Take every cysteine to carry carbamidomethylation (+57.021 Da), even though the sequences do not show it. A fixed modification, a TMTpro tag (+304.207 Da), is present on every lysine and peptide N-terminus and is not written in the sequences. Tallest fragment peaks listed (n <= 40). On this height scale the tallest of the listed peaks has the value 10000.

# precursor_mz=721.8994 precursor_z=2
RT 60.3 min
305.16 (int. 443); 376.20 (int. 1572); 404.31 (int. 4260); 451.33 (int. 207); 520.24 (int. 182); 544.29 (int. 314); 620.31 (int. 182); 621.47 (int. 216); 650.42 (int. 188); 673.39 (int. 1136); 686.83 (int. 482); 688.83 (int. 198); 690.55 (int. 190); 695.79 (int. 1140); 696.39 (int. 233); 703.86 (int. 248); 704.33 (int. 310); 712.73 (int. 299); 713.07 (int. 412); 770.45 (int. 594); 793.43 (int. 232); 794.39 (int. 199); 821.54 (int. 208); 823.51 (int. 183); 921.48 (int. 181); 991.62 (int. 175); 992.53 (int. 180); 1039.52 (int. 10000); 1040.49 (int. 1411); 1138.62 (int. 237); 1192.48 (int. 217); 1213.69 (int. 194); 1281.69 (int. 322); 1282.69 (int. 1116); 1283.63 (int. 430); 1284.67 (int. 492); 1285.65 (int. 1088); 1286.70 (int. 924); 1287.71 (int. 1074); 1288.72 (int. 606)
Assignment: VPGPDELAGGAR [fairly confident]
Modifications: only the fixed ones
Theoretical neutral mass: 1441.7850 Da
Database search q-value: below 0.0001
Organism: Streptomyces formicae
Fragment annotation:
544.29	y(6)
673.39	y(7)
1039.52	y(11)
404.31	b(1)
770.45	b(5)
376.20	a(1)
713.07	p-H2O^2+
1040.49	y(11) isotope

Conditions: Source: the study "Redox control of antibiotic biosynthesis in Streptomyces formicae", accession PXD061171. Sample origin: Streptomyces formicae. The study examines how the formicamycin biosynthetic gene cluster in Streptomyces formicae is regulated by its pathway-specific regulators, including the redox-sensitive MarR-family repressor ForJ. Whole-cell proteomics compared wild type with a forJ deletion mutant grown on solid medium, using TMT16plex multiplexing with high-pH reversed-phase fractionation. Conditions of this sample: material: whole-cell biomass; medium: SFM agar; time: 5 days growth. Digested with trypsin. Fragmentation: CID; instrument: Orbitrap Eclipse. Fragment masses are of low resolution, good to about 0.5 m/z.